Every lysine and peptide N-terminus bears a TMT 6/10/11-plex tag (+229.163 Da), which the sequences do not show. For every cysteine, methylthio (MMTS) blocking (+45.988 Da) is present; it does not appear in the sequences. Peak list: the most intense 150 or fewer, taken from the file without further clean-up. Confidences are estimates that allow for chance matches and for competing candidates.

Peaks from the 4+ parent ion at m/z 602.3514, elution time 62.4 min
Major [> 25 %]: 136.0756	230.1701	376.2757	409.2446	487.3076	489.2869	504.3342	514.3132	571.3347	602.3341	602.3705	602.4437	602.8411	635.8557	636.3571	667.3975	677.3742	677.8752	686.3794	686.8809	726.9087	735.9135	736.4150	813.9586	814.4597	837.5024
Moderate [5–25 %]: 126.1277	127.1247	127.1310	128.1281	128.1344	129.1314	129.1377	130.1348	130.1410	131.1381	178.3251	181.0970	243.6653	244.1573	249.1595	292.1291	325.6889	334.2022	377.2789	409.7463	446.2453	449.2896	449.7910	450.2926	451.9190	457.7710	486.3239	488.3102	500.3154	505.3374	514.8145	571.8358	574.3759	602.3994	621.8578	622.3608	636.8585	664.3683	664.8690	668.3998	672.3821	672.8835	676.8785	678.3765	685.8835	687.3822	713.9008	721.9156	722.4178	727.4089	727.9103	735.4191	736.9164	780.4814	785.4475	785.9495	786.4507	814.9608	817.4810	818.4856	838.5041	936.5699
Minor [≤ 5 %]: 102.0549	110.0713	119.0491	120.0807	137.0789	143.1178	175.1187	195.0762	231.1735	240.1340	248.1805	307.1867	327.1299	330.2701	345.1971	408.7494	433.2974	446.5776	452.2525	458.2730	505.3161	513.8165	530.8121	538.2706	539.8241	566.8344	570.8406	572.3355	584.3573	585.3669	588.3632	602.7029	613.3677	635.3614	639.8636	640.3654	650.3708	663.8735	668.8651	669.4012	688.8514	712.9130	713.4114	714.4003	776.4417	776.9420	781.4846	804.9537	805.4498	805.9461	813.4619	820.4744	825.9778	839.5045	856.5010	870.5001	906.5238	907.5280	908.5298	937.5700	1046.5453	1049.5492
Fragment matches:
  102.05 imm E
  126.13 reporter
  127.12 reporter
  127.13 reporter
  128.13 reporter
  128.13 reporter
  129.13 reporter
  129.14 reporter
  130.13 reporter
  130.14 reporter
  131.14 reporter
  136.08 imm Y
  137.08 imm Y iso1
  230.17 cleaved tag
  231.17 cleaved tag iso1
  244.16 y2-NH3++
  292.13 int YQ
  325.69 y3-NH3++
  334.20 y3++
  345.20 b1
  376.28 y1
  377.28 y1 iso1
  409.24 b3++
  409.75 b3++ iso1
  457.77 b4++
  458.27 b4++ iso1
  486.32 y2-H2O
  487.31 y2-NH3
  488.31 y2-NH3 iso1
  504.33 y2
  505.34 y2 iso1
  514.31 b5++
  514.81 b5++ iso1
  571.33 b6++
  571.84 b6++ iso1
  572.34 b6++ iso2
  635.86 b7++
  636.36 b7++ iso1
  636.86 b7++ iso2
  650.37 y3-NH3
  667.40 y3
  668.40 y3 iso1
  669.40 y3 iso2
  677.37 b8-H2O++
  677.88 b8-H2O++ iso1
  678.38 b8-H2O++ iso2
  686.38 b8++
  686.88 b8++ iso1
  687.38 b8++ iso2
  726.91 b9-H2O++
  727.41 b9-H2O++ iso1
  727.91 b9-H2O++ iso2
  735.91 b9++
  736.42 b9++ iso1
  736.92 b9++ iso2
  776.44 b10-H2O++
  776.94 b10-NH3++
  780.48 y4
  781.48 y4 iso1
  785.45 b10++
  785.95 b10++ iso1
  786.45 b10++ iso2
  804.95 b11-H2O++
  805.45 b11-H2O++ iso1
  805.95 b11-H2O++ iso2
  813.96 b11++
  814.46 b11++ iso1
  814.96 b11++ iso2
  817.48 b3
  818.49 b3 iso1
  820.47 y5-NH3
  837.50 y5
  838.50 y5 iso1
  839.50 y5 iso2
  870.50 b12++
  936.57 y6
  937.57 y6 iso1
Match: N(deam)KDPLNETVVGLYQK, 99%
PTMs: deamidation on N1
Theoretical neutral mass: 2405.3775 Da
Precursor error: -0.4 ppm
Matched intensity: 73%
Bond coverage: 13 of 14
Observed mass: 2405.376 Da
Residues whose order the peaks leave open: K2-D3

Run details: This one is from Mus musculus. Tissue proteins extracted, trypsin digested, TMT 10-plex labeled and pooled; acetyl-lysine immunoaffinity enrichment, then TiO2 phosphopeptide enrichment of flow-through; 2D nanoLC-MS/MS on Dionex UltiMate 3000 with Orbitrap Fusion Lumos, MS2 quantification. Sample conditions: strain: C57BL/6J; material: quadriceps muscle; extract: TiO2 phosphopeptide enrichment (acetyl-lysine flow-through); sex: male; mixed groups: young, aged, aged + Corylin, pooled reference. Peptides were produced with trypsin as the protease. Instrument for these spectra: Orbitrap Fusion Lumos.